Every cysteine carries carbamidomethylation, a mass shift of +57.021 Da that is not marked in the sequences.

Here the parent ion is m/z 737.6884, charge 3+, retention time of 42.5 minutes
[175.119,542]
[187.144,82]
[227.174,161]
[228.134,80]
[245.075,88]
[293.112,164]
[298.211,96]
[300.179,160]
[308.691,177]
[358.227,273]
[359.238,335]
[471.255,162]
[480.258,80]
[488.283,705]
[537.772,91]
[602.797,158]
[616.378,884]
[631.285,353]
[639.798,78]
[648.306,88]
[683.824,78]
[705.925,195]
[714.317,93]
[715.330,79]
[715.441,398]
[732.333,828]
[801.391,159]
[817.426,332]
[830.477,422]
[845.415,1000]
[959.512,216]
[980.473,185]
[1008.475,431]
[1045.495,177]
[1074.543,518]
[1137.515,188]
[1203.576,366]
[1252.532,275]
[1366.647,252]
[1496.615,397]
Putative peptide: LMRDDTIYEDEDVKEAIR
Estimated probability: 0.99
Close rivals: none found
Modifications: none; Theoretical neutral mass: 2210.0525 Da; Matched intensity: 86%; Protein's organism: Homo sapiens; Measured neutral mass: 2210.043 Da; Residues whose order the peaks leave open: L1-D5, A16-I17
Peak labels:
* 175.119 = y1
* 245.075 = ED internal
* 293.112 = YE internal
* 300.179 = y5-17^2
* 308.691 = y5^2
* 358.227 = y6^2
* 359.238 = y3
* 471.255 = y4-17
* 480.258 = y8^2
* 488.283 = y4
* 537.772 = y9^2
* 616.378 = y5
* 631.285 = b5
* 683.824 = y11^2
* 714.317 = b6-18
* 715.441 = y6
* 732.333 = b6
* 817.426 = a7
* 830.477 = y7
* 845.415 = b7
* 959.512 = y8
* 1008.475 = b8
* 1074.543 = y9
* 1137.515 = b9
* 1203.576 = y10
* 1252.532 = b10
* 1366.647 = y11
* 1496.615 = b12

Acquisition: Sample origin: Homo sapiens. Conditions of this sample: clinical group: rheumatoid arthritis; material: CD4+ T cells; treatment: tocilizumab; time: 4 months; method: LC-MS/MS Q Exactive. Fragmentation | HCD.